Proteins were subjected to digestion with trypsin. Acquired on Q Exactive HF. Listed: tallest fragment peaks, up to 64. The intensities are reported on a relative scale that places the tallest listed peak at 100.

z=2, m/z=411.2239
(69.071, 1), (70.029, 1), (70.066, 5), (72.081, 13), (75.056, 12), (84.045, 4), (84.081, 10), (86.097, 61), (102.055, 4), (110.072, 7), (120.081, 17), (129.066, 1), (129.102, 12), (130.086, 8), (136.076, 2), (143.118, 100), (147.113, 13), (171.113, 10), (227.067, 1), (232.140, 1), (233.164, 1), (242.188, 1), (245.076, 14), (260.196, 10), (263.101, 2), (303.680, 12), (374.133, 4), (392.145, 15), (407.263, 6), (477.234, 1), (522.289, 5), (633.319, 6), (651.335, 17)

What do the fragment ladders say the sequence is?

The precursor ion at m/z 411.2239 carries charge 2+, so its neutral mass is 820.433 Da.

y ions, from the C-terminus, starting at water plus a proton (19.018):
y1 147.113: +128.095 = K
y2 260.196: +113.083 = L/I
y3 407.263: +147.067 = F
y4 522.289: +115.026 = D
y5 651.335: +129.046 = E
Remaining mass between the last y ion and MH+: 170.11 = a gap that may be A + V, or G + L/I (this step gives no order)

Sequence with mass gaps: (170.11 Da)EDFLK. I and L are not distinguished.

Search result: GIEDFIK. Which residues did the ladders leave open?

170.11: GI, 170.106 by calculation
Calculated mass 820.433 Da; observed 820.433 Da.

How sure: 99%
Annotated peaks:
imm E-H2O 84.045
imm K-NH3 84.081
imm L/I 86.097
imm E 102.055
imm F 120.081
y1-H2O 129.102
y1-NH3 130.086
a2 143.118
y1 147.113
b2 171.113
int ED-H2O 227.067
y2-H2O 242.188
int ED 245.076
y2 260.196
int DF 263.101
int EDF-H2O 374.133
int EDF 392.145
y3 407.263
y4 522.289
y5-H2O 633.319
y5 651.335